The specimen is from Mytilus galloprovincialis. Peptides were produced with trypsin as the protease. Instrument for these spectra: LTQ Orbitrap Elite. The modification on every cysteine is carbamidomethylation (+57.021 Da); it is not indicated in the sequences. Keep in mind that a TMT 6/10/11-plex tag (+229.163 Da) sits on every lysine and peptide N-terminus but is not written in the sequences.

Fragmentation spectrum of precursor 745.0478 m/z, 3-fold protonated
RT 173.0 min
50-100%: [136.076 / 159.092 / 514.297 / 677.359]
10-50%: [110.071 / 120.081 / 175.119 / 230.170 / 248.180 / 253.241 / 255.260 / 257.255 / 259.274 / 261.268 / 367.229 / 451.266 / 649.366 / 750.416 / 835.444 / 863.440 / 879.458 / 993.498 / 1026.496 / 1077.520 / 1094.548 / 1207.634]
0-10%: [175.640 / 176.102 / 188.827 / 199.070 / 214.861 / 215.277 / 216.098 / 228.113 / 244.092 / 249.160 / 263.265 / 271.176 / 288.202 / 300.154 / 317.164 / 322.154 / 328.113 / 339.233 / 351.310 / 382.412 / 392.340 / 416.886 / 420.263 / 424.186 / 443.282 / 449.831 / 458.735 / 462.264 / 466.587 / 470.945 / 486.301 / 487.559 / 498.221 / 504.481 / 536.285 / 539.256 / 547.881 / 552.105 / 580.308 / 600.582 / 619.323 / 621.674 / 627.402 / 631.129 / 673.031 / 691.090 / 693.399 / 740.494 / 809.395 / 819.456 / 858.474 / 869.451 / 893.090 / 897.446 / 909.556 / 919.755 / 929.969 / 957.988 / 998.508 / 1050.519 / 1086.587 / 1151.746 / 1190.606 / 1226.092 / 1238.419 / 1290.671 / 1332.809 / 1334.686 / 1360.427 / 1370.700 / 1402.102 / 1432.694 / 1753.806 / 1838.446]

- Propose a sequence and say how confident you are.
  HFYWYLTNEGIEYLR (99%)

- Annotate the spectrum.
  677.36 b3, 136.08 imm Y, 514.30 b2, 159.09 imm W, 863.44 b4, 1094.55 y9, 750.42 y6, 230.17 cleaved tag, 367.23 b1, 993.50 y8, 835.44 a4, 120.08 imm F, 879.46 y7, 175.12 y1, 649.37 a3, 1026.50 b5, 110.07 imm H, 1207.63 y10, 451.27 y3, 1077.52 y9-NH3, 998.51 a5, 580.31 y4, 1190.61 y10-NH3, 486.30 a2, 339.23 a1, 300.15 internal EGI, 288.20 y2, 271.18 y2-NH3, 1370.70 y11, 244.09 internal NE, 693.40 y5, 216.10 internal TN

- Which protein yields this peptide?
  Small subunit ribosomal protein S10e (MGAL_10B009147, A0A8B6F519), residues 84 to 98; it is shared, with other genes numbering 1.

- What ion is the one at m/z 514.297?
  You are looking at b2 at m/z 514.297, which corresponds to the first 2 residues (HF), charge 1+.